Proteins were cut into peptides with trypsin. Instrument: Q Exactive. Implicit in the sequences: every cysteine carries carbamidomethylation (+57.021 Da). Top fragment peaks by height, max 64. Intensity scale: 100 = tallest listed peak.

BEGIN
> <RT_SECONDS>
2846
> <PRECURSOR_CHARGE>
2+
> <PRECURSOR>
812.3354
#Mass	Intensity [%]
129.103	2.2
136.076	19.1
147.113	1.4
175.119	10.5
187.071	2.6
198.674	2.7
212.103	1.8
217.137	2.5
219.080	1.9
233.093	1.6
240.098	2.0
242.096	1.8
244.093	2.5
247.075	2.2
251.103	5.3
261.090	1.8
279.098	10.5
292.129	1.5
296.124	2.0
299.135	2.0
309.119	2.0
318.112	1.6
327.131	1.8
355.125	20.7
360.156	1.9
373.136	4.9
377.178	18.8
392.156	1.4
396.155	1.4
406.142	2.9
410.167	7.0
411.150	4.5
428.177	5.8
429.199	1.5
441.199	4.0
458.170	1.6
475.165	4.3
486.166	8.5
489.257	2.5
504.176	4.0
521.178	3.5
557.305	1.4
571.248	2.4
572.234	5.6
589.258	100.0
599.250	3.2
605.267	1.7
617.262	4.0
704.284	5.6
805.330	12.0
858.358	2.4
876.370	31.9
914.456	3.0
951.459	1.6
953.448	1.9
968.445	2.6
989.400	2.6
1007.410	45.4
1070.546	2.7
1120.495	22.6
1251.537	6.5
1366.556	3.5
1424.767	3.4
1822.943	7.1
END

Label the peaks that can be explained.
175.119: y1 +R
377.178: y3 +SD
589.258: y5 +PD
704.284: y6 +D
805.330: y7 +T
876.370: y8 +A
1007.410: y9 +M
1120.495: y10 +L
1251.537: y11 +M
1366.556: y12 +D
187.071: b2 +EG
373.136: b4 +AD
504.176: b5 +M
617.262: b6 +L
571.248: y5-18
572.234: y5-17
858.358: y8-18
989.400: y9-18
240.098: b3-18
355.125: b4-18
486.166: b5-18
599.250: b6-18
219.080: int(DM-28)
244.093: int(GAD)
247.075: int(DM)
318.112: int(ADM)
360.156: int(DML)

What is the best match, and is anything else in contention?
EGADMLMATDPDSDR
Posterior probability: 99%

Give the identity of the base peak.
m/z 589.258: y5, the last 5 residues (PDSDR), charge 1+.